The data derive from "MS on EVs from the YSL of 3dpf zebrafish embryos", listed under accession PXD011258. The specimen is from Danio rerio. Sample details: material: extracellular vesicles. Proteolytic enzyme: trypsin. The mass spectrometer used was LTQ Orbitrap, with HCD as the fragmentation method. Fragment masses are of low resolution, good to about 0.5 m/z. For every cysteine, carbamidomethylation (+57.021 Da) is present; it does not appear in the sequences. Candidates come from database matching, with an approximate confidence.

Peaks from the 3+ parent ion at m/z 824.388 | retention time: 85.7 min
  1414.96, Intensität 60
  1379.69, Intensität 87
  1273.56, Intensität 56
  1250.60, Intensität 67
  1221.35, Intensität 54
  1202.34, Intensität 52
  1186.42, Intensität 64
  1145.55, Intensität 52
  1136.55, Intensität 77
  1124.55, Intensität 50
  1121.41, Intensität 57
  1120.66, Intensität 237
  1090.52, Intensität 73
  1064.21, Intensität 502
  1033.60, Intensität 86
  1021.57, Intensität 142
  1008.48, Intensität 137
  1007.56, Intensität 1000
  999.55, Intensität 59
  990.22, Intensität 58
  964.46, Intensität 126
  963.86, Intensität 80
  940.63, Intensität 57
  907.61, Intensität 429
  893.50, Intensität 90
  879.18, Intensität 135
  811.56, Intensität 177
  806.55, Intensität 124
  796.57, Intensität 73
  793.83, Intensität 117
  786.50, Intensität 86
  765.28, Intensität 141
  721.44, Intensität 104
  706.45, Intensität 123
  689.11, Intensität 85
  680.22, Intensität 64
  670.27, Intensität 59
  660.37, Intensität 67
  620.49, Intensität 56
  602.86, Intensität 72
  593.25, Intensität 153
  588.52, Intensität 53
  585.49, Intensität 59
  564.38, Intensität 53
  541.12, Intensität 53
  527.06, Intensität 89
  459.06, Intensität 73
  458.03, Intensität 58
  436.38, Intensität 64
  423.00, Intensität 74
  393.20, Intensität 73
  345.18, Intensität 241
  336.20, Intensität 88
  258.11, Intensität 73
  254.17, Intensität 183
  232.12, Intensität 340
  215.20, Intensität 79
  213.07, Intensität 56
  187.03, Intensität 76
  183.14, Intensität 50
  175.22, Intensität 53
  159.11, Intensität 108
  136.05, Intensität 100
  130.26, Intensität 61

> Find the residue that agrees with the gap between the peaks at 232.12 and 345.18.
Here the gap is 113.06, a match for leucine or isoleucine (L/I) with its residue mass of 113.08.

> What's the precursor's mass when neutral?
The neutral mass is 2470.142 Da, from (m/z − 1.00728) × 3.

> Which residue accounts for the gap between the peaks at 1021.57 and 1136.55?
Spacing 114.98 -> aspartate (D), residue mass 115.03.

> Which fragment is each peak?
ion	m/z
y18^2	1007.56
y19^2	1064.21
y16^2	907.61
b2	232.12
b3	345.18
y20^2	1120.66
y5	593.25
y9	1021.57
y7	765.28
y15^2	879.18
immonium Y	136.05
y8	893.50
y12	1379.69
y17^2	963.86
y10	1136.55
y3	393.20
y11	1250.60
y1	175.22

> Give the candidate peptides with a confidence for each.
ACLISLGYDVENDKQGDAEFAR (prob. 0.99)

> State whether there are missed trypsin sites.
1 missed: after K14.

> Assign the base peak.
For m/z 1007.56, the assignment is y18^2: the last 18 residues (SLGYDVENDKQGDAEFAR), charge 2+.

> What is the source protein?
Actinin, alpha 4 (actn4, Q7SYE2), residues 782 to 803.

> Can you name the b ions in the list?
b2 and b3.